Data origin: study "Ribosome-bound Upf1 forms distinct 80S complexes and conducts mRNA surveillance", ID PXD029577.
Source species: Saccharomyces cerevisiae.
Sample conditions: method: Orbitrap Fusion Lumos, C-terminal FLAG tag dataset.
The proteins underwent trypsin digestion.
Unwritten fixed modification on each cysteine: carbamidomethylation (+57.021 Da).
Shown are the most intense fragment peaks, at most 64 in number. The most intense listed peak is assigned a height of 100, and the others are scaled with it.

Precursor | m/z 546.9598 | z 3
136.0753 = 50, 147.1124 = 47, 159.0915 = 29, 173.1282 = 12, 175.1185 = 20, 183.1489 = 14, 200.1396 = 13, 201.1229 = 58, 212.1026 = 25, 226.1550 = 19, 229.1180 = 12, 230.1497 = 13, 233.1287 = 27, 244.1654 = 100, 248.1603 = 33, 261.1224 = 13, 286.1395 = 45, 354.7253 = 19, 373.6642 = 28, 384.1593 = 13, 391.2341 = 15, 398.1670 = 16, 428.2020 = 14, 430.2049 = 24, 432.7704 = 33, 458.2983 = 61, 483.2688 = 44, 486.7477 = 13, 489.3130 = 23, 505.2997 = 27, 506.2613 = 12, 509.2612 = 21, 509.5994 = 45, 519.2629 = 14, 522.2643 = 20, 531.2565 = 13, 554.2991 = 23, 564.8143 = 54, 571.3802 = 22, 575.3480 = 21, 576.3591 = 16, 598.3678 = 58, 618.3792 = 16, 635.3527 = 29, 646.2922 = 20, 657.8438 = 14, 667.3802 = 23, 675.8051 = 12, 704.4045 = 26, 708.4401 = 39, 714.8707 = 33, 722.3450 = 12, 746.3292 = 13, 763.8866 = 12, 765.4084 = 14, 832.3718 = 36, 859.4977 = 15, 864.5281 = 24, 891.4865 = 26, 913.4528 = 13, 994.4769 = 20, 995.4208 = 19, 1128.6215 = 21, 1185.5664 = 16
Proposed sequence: LPNGEPNHLIYFPK
Chance of being right: 99%
Modifications: none
Chemical formula: C78H115N19O20
Calculated monoisotopic mass: 1637.8566 Da
Intensity explained: 31%
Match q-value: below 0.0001
Neutral mass: 1637.858 Da
Order taken from the database: G4-E5, P6-N7
Labelled peaks:
  136.0753 immonium Y
  147.1124 y1
  183.1489 a2
  226.1550 y2-H2O
  244.1654 y2
  391.2341 y3
  398.1670 int PNGE
  430.2049 b8²⁺
  486.7477 b9²⁺
  509.2612 y13³⁺
  554.2991 y4
  564.8143 y9²⁺
  657.8438 y11²⁺
  667.3802 y5
  714.8707 y12²⁺
  722.3450 b7
  1128.6215 y9